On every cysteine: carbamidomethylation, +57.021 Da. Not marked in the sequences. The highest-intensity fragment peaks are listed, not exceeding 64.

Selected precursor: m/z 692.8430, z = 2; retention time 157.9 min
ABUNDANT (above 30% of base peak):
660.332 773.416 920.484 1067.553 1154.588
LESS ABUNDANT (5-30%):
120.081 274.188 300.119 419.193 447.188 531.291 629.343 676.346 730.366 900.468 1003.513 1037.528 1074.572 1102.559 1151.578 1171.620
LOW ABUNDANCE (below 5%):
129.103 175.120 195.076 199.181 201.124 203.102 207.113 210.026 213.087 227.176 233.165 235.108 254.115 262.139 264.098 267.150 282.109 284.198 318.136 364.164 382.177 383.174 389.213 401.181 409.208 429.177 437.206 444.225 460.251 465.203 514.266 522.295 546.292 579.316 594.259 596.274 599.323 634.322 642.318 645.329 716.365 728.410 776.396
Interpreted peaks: y1 +R (175.120) | y2 +V (274.188) | y3 +D (389.213) | y4 +A (460.251) | y5 +A (531.291) | y6 +E (660.332) | y7 +L (773.416) | y8 +F (920.484) | y9 +F (1067.553) | y10 +S (1154.588) | b4 (465.203) | y5-17 (514.266) | y6-18 (642.318) | b2-18 (213.087) | b3-18 (300.119) | b4-18 (447.188) | b5-18 (594.259) | a2 (203.102) | a4 (437.206) | internal-SF-28 (207.113) | internal-SF (235.108) | internal-SFF-18 (364.164) | internal-SFF (382.177) | imm F (120.081)
Likeliest peptide: ETSFFLEAADVR
How sure: secure, 99%
Lower-ranked matches: none found
Modified residues: none | Chemical formula: C62H93N15O21 | Theoretical neutral mass: 1383.6670 Da | Explained intensity: 69% | Cleavages seen: 10 of 11 | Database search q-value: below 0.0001 | Precursor neutral mass: 1383.671 Da

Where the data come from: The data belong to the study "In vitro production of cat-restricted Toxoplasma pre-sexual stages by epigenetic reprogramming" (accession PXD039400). The study's record names Homo sapiens and Toxoplasma gondii RH. Recorded for this sample: strain: RH AP2XII-1 mAID / AP2XI-2 mAID; material: infected human foreskin fibroblast cells; genotype: AP2XII-1 and AP2XI-2 conditional double knockdown (auxin-inducible degron); treatment: indole-3-acetic acid (AP2 depletion); time: 48 h; medium: DMEM with 10% fetal bovine serum. Protein cleavage by trypsin. Run on Q Exactive HF.